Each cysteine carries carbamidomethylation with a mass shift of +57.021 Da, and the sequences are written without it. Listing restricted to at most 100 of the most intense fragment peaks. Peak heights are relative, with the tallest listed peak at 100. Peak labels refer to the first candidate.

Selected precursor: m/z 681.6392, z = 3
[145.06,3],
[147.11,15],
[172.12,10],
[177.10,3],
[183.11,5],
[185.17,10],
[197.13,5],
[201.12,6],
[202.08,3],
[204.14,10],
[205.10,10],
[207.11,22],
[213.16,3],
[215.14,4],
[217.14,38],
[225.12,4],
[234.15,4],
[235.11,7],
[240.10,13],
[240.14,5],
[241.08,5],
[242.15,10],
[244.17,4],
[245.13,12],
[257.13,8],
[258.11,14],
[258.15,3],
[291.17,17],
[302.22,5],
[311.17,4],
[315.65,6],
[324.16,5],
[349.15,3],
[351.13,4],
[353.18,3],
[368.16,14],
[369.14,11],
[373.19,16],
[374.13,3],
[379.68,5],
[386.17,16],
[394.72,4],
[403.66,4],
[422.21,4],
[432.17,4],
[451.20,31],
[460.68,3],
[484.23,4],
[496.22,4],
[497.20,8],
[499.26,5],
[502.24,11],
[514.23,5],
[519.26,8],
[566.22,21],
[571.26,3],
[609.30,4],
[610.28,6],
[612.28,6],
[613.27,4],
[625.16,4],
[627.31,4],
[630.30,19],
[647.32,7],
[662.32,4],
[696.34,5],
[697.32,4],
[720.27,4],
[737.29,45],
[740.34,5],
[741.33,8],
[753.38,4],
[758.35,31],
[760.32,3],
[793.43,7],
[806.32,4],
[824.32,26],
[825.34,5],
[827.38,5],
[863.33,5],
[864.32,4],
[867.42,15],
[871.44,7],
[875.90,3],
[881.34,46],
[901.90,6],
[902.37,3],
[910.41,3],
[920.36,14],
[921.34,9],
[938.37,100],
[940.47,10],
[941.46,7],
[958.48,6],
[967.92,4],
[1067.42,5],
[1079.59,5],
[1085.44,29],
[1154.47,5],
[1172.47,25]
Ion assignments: 147.11 y1 | 204.14 y2 | 291.17 y3 | 451.20 y4 | 566.22 y5 | 737.29 y7 | 824.32 y8 | 881.34 y9 | 938.37 y10 | 1085.44 y11 | 1172.47 y12 | 245.13 b2 | 373.19 b3 | 502.24 b4 | 630.30 b5 | 758.35 b6 | 871.44 b7 | 958.48 b8 | 720.27 y7-NH3 | 806.32 y8-H2O | 403.66 y8-H2O^2 | 863.33 y9-H2O | 864.32 y9-NH3 | 432.17 y9-H2O^2 | 920.36 y10-H2O | 921.34 y10-NH3 | 460.68 y10-H2O^2 | 1067.42 y11-H2O | 1154.47 y12-H2O | 484.23 b4-H2O | 612.28 b5-H2O | 613.27 b5-NH3 | 740.34 b6-H2O | 741.33 b6-NH3 | 217.14 a2 | 145.06 int GS | 177.10 int FG-CO | 183.11 int LS-H2O | 201.12 int LS | 202.08 int GGS | 205.10 int FG | 207.11 int SF-CO | 235.11 int SF | 240.10 int QE-H2O | 242.15 int LQ | 257.13 int QQ | 258.11 int QE | 349.15 int SFGG | 368.16 int QEQ-H2O | 374.13 int SGND | 386.17 int QEQ | 514.23 int QEQQ
Ranked matches:
- MLQEQQLSFGGSGNDCSGK (confidence 99%)
Mods: only the fixed ones
Molecular formula: C82H131N25O32S2
Monoisotopic mass: 2041.8833 Da
Error: +6.1 ppm
Share of listed intensity explained: 74%
Bonds covered: 16 of 18
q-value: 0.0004
Observed mass: 2041.896 Da

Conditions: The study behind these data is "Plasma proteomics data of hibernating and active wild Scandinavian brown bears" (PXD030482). Sample organism: Ursus arctos arctos. Experimental condition: material: blood plasma (EDTA); extract: 50K MWCO filter permeate. Protease: trypsin. Acquisition details: instrument Q Exactive HF, fragmentation HCD.